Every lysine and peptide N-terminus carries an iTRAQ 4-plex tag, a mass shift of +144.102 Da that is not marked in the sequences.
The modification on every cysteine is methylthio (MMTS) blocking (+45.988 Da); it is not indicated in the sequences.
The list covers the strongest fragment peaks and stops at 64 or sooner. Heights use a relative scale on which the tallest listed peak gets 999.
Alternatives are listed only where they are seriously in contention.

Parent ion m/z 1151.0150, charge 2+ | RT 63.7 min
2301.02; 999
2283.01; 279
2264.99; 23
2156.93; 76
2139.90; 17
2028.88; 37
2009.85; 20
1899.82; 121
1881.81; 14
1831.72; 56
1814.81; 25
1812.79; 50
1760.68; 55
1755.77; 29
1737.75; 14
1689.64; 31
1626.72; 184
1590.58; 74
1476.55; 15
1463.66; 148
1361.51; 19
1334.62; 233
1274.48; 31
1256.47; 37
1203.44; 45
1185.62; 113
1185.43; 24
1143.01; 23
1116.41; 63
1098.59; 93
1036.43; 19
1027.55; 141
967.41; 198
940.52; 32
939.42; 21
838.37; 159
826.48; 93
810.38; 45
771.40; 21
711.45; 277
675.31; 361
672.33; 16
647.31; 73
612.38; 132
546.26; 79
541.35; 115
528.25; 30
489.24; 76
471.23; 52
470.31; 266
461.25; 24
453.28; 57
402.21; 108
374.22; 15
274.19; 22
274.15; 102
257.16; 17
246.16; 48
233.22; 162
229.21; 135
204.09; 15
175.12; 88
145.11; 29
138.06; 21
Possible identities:
- EQSGEYECSASNDVAAPVVR [firm, 99%]
Molecular formula: C91[13C]3H149N26[15N]O36S2 | Calculated mass: 2300.0171 Da | Bond coverage: 18 of 19 | Taxon: Mus musculus | Precursor neutral mass: 2300.015 Da | Residues whose order the peaks leave open: P17-V18
Marked peaks: {"2301.02": "prec", "675.31": "b5", "711.45": "y7", "470.31": "y4", "1334.62": "y13", "967.41": "b7", "1626.72": "y15", "838.37": "b6", "1463.66": "y14", "1027.55": "y10", "612.38": "y6", "1899.82": "y18", "541.35": "y5", "1185.62": "y12", "402.21": "b2", "274.15": "b1", "1098.59": "y11", "826.48": "y8", "175.12": "y1", "546.26": "b4", "489.24": "b3", "1590.58": "b13", "647.31": "a5", "1116.41": "b8", "453.28": "y4-NH3", "1831.72": "b16", "1760.68": "b15", "471.23": "b3-H2O", "1812.79": "y17", "246.16": "a1", "810.38": "a6", "1203.44": "b9", "1256.47": "b10-H2O", "940.52": "y9", "1689.64": "b14", "1274.48": "b10", "528.25": "b4-H2O", "145.11": "cleaved tag", "1755.77": "y16", "461.25": "a3", "1185.43": "b9-H2O", "274.19": "y2", "939.42": "a7", "1361.51": "b11", "257.16": "y2-NH3", "374.22": "a2", "1737.75": "y16-H2O", "1881.81": "y18-H2O"}

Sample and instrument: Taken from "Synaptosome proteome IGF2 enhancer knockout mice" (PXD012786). The sample was taken from Mus musculus. Sample details: strain: 129S1 background; material: striatal synaptosomes; itraq channels: wild type and Igf2 enhancer knockout striatum pools. Proteolytic enzyme: trypsin. Data acquired on Q Exactive.